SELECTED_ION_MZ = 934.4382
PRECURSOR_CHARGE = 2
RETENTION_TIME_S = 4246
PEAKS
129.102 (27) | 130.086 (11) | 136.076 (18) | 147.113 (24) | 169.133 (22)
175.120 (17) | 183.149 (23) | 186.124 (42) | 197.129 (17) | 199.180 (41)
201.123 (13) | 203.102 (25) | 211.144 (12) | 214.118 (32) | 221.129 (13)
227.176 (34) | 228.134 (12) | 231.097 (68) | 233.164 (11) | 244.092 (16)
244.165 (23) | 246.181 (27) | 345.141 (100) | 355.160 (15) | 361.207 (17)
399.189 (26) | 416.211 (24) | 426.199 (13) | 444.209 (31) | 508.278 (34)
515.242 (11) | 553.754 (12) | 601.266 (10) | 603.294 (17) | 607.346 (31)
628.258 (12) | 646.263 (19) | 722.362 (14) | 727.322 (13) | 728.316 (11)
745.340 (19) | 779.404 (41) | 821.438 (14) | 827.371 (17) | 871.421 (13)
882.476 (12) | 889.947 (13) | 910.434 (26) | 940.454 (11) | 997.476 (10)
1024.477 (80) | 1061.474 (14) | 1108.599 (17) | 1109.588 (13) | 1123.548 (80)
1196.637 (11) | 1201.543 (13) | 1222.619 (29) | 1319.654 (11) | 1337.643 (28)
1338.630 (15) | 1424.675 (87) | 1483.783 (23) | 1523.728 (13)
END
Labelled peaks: 147.113 is y1; 246.181 is y2; 361.207 is y3; 508.278 is y4; 607.346 is y5; 779.404 is y7; 910.434 is y8; 1024.477 is y9; 1123.548 is y10; 1222.619 is y11; 1337.643 is y12; 1424.675 is y13; 1523.728 is y14; 231.097 is b2; 345.141 is b3; 444.209 is b4; 646.263 is b6; 745.340 is b7; 129.102 is y1-H2O; 130.086 is y1-NH3; 603.294 is y11-NH3^2+; 426.199 is b4-H2O; 628.258 is b6-H2O; 727.322 is b7-H2O; 728.316 is b7-NH3; 827.371 is b8-NH3; 203.102 is a2; 416.211 is a4; 186.124 is internal NV-CO; 214.118 is internal NV; 244.092 is internal EN
Putative IDs: {"TENVSDVVNMGDVFDVK": "firm, 99%"}
Elemental formula: C79H126N20O30S | Share of listed intensity explained: 66% | Cleavages seen: 14 of 16 | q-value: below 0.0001 | Precursor neutral mass: 1866.862 Da | Residues whose order the peaks leave open: T1-E2, G11-D12

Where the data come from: In terms of species, the sample is from Maribacter sp. MAR_2009_72. The sample: strain: MAR_2009_72 (DSM 29384); material: cells; medium: HaHa_100V with 0.3 g/L casamino acids; treatment: galactose; dose: 2 g/L; time: harvest at OD600 0.25. The peptides result from digestion with trypsin. Which instrument and fragmentation? Q Exactive HF and HCD.